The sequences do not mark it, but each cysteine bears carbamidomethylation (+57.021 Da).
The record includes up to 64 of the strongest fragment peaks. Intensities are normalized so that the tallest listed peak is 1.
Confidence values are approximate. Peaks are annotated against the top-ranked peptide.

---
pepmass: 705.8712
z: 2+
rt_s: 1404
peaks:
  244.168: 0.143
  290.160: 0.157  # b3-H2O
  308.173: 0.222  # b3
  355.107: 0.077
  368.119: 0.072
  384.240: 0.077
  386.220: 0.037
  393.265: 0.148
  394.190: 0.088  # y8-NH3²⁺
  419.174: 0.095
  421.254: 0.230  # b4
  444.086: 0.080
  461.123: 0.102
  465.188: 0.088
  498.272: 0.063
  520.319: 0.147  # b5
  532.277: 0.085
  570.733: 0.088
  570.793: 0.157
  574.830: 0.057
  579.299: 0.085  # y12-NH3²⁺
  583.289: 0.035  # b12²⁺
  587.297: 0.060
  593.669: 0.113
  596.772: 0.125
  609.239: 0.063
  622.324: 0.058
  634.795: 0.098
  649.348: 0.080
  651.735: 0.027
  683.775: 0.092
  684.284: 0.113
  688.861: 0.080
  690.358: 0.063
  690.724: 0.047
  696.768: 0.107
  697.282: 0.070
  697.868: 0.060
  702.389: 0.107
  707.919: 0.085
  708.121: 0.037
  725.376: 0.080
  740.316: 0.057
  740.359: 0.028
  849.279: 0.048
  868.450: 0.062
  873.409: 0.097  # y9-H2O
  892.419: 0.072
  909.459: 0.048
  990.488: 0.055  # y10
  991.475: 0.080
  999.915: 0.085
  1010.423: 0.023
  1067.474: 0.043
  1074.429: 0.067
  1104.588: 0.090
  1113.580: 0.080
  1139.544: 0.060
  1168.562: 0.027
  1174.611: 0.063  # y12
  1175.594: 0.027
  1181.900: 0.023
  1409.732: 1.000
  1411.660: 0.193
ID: VHAIVSDTVADGAR
Confidence: 90%
Could also be: none in contention
Calculated monoisotopic mass: 1409.7263 Da | Precursor error: +1.1 ppm | Cleavages seen: 5 of 13 | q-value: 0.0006 | Source protein: NAD-dependent benzaldehyde dehydrogenase II (CCNA_02480, A0A0H3C9W2) | Residues: 339-352 | Organism: Caulobacter vibrioides | Neutral mass: 1409.728 Da | Residues whose order the peaks leave open: V1-H2, S6-G12, A13-R14

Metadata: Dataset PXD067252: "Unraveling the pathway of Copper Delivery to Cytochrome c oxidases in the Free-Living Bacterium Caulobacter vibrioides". The sample derives from Caulobacter vibrioides NA1000. Sample conditions: strain: NA1000; material: whole cells. The proteins were cleaved with trypsin. What were the spectra measured on? timsTOF Pro.